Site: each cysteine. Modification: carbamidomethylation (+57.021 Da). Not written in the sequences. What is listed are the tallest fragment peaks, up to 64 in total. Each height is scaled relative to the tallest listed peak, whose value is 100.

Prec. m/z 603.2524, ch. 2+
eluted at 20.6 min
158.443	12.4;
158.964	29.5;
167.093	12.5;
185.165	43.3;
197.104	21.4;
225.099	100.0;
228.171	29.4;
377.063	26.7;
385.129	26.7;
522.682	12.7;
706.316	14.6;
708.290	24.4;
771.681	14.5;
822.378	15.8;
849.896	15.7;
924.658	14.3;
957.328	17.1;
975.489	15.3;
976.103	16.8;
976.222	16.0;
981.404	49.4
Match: SHCICMNQR (likely)
Observed mass: 1204.490 Da
Identified fragments: 197.104 -> a2 | 225.099 -> b2 | 385.129 -> b3 | 708.290 -> y5 | 981.404 -> y7

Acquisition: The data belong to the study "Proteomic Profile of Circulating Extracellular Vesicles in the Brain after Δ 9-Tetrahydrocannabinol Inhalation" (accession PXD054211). Sample organism: Rattus norvegicus. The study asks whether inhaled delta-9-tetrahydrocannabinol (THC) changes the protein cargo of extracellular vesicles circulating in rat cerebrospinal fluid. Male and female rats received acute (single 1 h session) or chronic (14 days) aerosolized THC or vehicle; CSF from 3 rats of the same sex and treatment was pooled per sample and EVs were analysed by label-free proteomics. Conditions of this sample: strain: Wistar; material: cerebrospinal fluid extracellular vesicles; extract: size-exclusion EV isolation, RIPA lysis, tryptic digest. The digestion used trypsin. Spectra from Q Exactive HF-X.